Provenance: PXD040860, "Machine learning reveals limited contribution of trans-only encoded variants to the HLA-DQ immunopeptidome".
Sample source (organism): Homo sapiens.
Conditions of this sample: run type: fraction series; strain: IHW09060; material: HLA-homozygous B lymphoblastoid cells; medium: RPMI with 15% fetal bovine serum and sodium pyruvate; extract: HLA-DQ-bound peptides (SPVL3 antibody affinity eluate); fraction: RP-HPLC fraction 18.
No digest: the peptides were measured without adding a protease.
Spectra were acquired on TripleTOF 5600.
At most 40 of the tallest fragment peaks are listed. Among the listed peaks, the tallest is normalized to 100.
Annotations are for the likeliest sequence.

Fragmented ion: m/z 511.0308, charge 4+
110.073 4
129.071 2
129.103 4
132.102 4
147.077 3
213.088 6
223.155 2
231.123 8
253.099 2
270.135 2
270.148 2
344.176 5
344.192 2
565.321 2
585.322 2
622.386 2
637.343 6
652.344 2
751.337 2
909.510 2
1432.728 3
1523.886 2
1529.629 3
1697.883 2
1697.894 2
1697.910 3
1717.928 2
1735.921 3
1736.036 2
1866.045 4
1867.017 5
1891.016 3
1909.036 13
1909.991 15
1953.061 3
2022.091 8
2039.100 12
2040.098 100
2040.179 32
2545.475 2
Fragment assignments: 132.102 y1; 344.176 y3; 585.322 y15^3+; 1867.017 y16; 909.510 b8; 1697.910 b15; 1909.991 b17; 637.343 b17^3+; 1735.921 y15-18; 270.148 b3-18; 147.077 a2; 110.073 H immonium
Likeliest peptide: SSLLSRHKHLAKDHSPDL 90%
Matched intensity: 19%
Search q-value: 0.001
Protein match: Renin receptor (ATP6AP2, O75787)
Location: 194-211
Taxon: Homo sapiens
Observed mass: 2040.094 Da
Residues whose order the peaks leave open: L4-K8, H9-S15, P16-D17